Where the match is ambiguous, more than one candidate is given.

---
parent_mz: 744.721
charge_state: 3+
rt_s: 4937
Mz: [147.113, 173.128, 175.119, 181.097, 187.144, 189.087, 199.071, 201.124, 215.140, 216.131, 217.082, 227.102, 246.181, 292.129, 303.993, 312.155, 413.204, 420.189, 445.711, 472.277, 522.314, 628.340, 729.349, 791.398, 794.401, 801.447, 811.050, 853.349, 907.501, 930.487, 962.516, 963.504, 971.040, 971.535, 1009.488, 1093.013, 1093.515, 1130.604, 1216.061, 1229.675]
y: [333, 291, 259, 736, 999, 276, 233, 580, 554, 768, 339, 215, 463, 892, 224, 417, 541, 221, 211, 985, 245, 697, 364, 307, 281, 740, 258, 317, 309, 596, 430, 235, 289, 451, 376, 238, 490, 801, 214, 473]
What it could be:
1. YQQVFSHIVSLEGQEIQVK	strong, 90%
PTMs: none; Molecular formula: C101H158N26O31; Backbone bonds with an ion: 9 of 18; Source protein: Zinc finger CCHC domain-containing protein 8 (ZCCHC8, F1MM78); Residues whose order the peaks leave open: Y1-Q2, V4-H7, S10-L11, G13-Q17
Peak identities: y1 = 147.113, y2 = 246.181, b2 = 292.129, b3 = 420.189, b7++ = 445.711, y7 = 801.447, y8 = 930.487, y17-NH3++ = 962.516, y10 = 1130.604, y11 = 1229.675

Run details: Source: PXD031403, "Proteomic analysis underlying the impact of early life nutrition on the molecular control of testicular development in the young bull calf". The specimen is from Bos taurus. The sample: material: testes parenchyma. Cleavage enzyme: trypsin. Spectra from Q Exactive, fragmentation method HCD.